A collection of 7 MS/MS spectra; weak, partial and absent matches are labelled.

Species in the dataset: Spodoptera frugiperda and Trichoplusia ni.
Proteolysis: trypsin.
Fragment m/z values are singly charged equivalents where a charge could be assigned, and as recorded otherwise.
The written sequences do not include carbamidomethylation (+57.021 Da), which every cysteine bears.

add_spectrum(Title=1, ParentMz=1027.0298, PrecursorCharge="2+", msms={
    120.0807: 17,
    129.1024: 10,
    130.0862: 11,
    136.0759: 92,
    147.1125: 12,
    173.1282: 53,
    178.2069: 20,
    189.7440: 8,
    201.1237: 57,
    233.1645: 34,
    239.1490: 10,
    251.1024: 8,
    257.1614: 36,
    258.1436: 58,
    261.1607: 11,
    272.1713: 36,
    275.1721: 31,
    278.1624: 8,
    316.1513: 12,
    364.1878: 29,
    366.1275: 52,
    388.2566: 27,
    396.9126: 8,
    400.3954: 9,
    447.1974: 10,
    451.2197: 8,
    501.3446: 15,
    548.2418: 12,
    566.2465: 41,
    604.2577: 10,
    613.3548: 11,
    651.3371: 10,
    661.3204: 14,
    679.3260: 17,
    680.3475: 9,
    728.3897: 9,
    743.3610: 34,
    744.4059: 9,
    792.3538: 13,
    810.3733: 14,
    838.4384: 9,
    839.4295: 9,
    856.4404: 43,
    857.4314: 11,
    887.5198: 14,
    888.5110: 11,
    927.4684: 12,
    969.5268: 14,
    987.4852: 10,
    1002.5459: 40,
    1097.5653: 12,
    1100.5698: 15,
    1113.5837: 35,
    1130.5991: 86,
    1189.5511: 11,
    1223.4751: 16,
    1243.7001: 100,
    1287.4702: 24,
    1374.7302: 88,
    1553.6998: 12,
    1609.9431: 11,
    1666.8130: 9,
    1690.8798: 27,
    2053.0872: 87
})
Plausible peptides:
1) SLYSDLMIQDKEELIQK (99%)
Peaks accounted for:
129.1024: y1-H2O
130.0862: y1-NH3
136.0759: imm. Y
147.1125: y1
173.1282: a2
201.1237: b2
251.1024: int(YS)
257.1614: y2-H2O
258.1436: y2-NH3
275.1721: y2
316.1513: int(SDL)
364.1878: b3
366.1275: int(YSD)
388.2566: y3
451.2197: b4
501.3446: y4
548.2418: b5-H2O
566.2465: b5
613.3548: y5-NH3
651.3371: a6
661.3204: b6-H2O
679.3260: b6
744.4059: y12²⁺
792.3538: b7-H2O
810.3733: b7
887.5198: y7
1002.5459: y8
1113.5837: y9-NH3
1130.5991: y9
1243.7001: y10
1374.7302: y11

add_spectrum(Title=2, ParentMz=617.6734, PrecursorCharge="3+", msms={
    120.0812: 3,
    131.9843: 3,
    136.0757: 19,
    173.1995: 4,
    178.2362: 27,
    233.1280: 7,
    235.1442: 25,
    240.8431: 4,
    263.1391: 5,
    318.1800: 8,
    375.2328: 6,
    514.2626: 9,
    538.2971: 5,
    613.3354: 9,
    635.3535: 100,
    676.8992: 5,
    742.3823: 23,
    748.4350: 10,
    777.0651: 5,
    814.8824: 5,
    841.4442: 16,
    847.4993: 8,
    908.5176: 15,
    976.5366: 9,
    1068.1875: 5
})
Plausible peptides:
1) YVPYGPVVEVLPYLSR (90%)
Peaks accounted for:
136.0757: imm. Y
235.1442: a2
263.1391: b2
318.1800: y5²⁺
375.2328: y3
514.2626: int(PYGPV)
538.2971: y4
613.3354: int(PYGPVV)
635.3535: y5
748.4350: y6
847.4993: y7
976.5366: y8

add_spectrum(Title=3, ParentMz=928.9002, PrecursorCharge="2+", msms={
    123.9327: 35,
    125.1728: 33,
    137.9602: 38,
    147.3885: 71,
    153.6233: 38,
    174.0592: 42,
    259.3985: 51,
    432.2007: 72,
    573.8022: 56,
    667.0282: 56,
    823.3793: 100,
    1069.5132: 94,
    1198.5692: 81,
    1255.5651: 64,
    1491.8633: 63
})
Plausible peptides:
1) (ac)-MQNDAGEFVDLYCPR (90%)
Peaks accounted for:
174.0592: b1
432.2007: y3
823.3793: y6
1069.5132: y8
1198.5692: y9
1255.5651: y10

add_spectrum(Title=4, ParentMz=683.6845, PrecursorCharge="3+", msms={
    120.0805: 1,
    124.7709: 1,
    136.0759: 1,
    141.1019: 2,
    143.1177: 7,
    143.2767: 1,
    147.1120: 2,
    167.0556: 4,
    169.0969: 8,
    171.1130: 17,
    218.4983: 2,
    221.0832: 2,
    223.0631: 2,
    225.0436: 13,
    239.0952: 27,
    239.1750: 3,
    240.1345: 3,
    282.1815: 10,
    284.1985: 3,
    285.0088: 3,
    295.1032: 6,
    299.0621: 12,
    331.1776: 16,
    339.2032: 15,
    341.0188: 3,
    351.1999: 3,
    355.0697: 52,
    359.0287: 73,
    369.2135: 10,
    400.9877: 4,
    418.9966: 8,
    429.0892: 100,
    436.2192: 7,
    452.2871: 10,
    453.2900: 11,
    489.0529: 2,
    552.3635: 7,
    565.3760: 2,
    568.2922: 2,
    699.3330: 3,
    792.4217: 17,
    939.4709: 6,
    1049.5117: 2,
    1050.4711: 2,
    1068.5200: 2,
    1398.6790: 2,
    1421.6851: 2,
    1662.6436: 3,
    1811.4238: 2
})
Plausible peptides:
1) VALPALSPTMEM(ox)GSIVSW(ox)K (98%)
Peaks accounted for:
143.1177: a2
147.1120: y1
171.1130: b2
284.1985: b3
331.1776: y2-H2O
436.2192: y3
452.2871: b5
565.3760: b6
699.3330: y12²⁺
792.4217: y7
939.4709: y8
1068.5200: y9

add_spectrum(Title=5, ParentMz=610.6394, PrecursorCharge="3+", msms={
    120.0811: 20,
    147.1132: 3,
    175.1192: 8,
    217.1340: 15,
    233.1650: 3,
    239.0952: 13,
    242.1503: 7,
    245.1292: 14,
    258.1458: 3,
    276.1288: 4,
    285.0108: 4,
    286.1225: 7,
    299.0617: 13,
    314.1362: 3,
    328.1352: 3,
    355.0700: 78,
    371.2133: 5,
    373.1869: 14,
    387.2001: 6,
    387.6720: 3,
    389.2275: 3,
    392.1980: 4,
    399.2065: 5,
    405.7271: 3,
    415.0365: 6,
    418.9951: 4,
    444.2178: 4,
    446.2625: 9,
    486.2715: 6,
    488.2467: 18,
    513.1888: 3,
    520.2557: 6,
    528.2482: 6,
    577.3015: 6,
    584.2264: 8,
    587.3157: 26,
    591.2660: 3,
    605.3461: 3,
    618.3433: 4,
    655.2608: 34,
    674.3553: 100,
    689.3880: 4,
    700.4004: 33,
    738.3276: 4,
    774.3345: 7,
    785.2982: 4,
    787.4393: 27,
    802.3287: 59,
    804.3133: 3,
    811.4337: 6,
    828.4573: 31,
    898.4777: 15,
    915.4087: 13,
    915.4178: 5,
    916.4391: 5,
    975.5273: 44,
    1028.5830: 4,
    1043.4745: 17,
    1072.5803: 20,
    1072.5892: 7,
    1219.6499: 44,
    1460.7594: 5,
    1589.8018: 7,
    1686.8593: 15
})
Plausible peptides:
1) M(ox)NHNAAFLQLPMGLEK (99%)
Peaks accounted for:
120.0811: imm. F
147.1132: y1
258.1458: y2-H2O
286.1225: int(PMG)
328.1352: b6²⁺
399.2065: int(LPMG)
446.2625: y4
513.1888: b4
528.2482: int(PMGLE)
577.3015: y5
584.2264: b5
591.2660: b6-CH4SO
655.2608: b6
674.3553: y6
774.3345: a7
785.2982: b7-NH3
787.4393: y7
802.3287: b7
898.4777: y8-NH3
915.4178: b8
1028.5830: y9
1043.4745: b9

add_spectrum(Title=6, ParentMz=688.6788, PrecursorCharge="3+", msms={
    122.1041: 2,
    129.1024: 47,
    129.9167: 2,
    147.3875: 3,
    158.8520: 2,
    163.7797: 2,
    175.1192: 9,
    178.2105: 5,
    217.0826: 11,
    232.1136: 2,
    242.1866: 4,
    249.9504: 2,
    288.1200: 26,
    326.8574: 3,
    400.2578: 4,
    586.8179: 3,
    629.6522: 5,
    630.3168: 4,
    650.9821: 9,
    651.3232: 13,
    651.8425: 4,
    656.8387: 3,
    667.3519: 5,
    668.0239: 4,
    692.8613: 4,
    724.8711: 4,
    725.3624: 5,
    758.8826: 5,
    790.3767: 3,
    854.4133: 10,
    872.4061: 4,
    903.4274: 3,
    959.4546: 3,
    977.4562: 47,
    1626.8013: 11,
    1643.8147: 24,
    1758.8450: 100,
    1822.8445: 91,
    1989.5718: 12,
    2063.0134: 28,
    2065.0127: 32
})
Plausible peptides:
1) LKDQMM(ox)EQEELIAGTRR (75%)
2) LKDQM(ox)MEQEELIAGTRR (10%)
The peaks do not settle the modification site.
Peaks accounted for for the first candidate:
175.1192: y1
242.1866: b2
586.8179: y10²⁺
650.9821: y16³⁺
790.3767: y13²⁺
854.4133: y14²⁺
1643.8147: y14-CH4SO
1758.8450: y15-CH4SO
1822.8445: y15

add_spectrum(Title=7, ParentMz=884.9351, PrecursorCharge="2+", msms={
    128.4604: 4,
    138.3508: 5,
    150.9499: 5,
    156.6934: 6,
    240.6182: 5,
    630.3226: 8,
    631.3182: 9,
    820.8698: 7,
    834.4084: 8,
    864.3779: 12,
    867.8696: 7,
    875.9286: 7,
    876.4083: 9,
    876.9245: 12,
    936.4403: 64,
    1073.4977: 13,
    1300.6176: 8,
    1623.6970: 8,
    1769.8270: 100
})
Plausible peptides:
1) KPQDNLHPEGEFTTR (60%)
2) none of these (40%)
Peaks accounted for:
875.9286: p-H2O²⁺
876.4083: p-NH3²⁺
936.4403: y8
1073.4977: y9
1300.6176: y11